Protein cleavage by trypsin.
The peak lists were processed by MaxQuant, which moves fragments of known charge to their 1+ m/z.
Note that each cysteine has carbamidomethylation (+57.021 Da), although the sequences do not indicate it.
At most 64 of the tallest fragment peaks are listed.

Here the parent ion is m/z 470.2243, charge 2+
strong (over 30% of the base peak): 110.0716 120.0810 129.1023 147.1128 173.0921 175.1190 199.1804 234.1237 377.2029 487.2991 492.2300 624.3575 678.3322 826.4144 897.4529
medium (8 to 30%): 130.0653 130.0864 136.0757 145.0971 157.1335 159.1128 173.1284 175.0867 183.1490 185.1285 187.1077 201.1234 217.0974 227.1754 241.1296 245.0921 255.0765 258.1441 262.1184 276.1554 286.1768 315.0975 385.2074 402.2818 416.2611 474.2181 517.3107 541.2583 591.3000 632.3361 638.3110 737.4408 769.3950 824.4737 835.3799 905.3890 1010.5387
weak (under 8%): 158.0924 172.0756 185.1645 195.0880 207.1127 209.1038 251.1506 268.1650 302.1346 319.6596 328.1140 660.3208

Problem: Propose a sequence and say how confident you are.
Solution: NFSVDTEK
Confidence: 0.99

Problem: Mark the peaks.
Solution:
120.0810	F immonium
129.1023	y1-H2O
130.0864	y1-NH3
147.1128	y1
234.1237	a2
245.0921	b2-NH3
258.1441	y2-H2O
262.1184	b2
276.1554	y2
302.1346	int SVD
377.2029	y3
474.2181	y4-H2O
492.2300	y4
591.3000	y5
660.3208	y6-H2O
678.3322	y6

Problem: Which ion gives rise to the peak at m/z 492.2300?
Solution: The ion observed at m/z 492.2300 is y4. It represents the last 4 residues (DTEK), charge 1+.

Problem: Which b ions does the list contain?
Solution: b2.